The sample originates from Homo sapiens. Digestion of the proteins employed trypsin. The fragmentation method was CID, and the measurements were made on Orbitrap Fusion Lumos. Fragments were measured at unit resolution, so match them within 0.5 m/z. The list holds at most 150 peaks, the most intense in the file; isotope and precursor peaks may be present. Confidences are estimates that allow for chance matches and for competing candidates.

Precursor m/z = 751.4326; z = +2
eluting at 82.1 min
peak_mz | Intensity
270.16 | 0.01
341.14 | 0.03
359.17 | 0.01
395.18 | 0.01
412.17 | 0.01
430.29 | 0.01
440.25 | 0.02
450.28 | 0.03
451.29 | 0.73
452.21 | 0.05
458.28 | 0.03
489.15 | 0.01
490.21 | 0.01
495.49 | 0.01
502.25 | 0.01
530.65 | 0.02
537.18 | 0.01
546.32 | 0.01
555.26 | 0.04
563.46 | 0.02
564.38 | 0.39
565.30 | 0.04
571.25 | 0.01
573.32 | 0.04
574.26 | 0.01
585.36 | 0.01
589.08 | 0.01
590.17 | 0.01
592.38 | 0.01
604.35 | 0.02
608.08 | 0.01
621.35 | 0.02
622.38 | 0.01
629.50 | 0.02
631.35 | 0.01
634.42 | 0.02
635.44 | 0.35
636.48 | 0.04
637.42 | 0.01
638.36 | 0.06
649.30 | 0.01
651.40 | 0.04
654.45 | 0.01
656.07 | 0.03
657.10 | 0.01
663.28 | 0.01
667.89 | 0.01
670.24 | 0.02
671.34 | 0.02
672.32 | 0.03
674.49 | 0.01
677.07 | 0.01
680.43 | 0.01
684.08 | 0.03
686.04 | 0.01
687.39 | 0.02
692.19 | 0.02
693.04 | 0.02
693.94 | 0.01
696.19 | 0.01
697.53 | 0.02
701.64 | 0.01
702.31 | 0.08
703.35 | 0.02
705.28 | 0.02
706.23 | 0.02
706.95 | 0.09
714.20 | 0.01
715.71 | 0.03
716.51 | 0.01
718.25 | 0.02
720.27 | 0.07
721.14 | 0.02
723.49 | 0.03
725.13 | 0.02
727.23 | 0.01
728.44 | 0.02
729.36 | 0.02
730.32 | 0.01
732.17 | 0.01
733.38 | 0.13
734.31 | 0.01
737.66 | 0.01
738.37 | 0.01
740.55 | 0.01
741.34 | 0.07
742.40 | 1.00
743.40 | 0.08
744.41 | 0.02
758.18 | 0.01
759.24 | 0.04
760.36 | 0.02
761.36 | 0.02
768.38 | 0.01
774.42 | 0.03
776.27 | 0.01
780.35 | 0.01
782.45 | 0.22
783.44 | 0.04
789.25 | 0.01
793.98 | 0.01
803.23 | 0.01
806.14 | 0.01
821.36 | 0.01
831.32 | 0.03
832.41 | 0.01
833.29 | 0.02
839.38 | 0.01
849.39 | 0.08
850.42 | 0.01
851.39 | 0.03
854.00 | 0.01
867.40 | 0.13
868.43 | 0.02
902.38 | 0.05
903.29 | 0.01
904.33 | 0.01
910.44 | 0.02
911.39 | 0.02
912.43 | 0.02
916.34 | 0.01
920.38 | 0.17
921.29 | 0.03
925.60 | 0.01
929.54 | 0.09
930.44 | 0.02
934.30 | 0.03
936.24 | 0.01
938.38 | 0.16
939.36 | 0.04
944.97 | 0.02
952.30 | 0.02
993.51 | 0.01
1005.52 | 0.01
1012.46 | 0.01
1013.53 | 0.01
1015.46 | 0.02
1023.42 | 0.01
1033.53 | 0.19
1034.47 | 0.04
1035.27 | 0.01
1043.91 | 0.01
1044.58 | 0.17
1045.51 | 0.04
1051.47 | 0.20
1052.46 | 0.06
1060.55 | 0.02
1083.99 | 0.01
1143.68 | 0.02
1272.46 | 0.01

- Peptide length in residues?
  Number of residues: 11.

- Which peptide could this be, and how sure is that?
  SLSAVDFFALK(tmtpro)
Est. probability: 99%

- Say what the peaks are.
  451.29 -> y1; 564.38 -> y2; 635.44 -> y3; 782.45 -> y4; 929.54 -> y5; 1044.58 -> y6; 651.40 -> y9^2; 458.28 -> b5; 573.32 -> b6; 720.27 -> b7; 867.40 -> b8; 938.38 -> b9; 1051.47 -> b10; 341.14 -> b4-H2O; 440.25 -> b5-H2O; 555.26 -> b6-H2O; 702.31 -> b7-H2O; 849.39 -> b8-H2O; 920.38 -> b9-H2O; 1033.53 -> b10-H2O; 742.40 -> prec-H2O^2; 452.21 -> y1 M+1; 565.30 -> y2 M+1; 574.26 -> b6 M+1; 636.48 -> y3 M+1; 703.35 -> b7-H2O M+1; 721.14 -> b7 M+1; 783.44 -> y4 M+1; 850.42 -> b8-H2O M+1; 868.43 -> b8 M+1; 921.29 -> b9-H2O M+1; 930.44 -> y5 M+1; 939.36 -> b9 M+1; 1034.47 -> b10-H2O M+1; 1045.51 -> y6 M+1; 1052.46 -> b10 M+1

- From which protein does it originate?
  ALK tyrosine kinase receptor (ALK, Q9UM73), residues 413 to 423.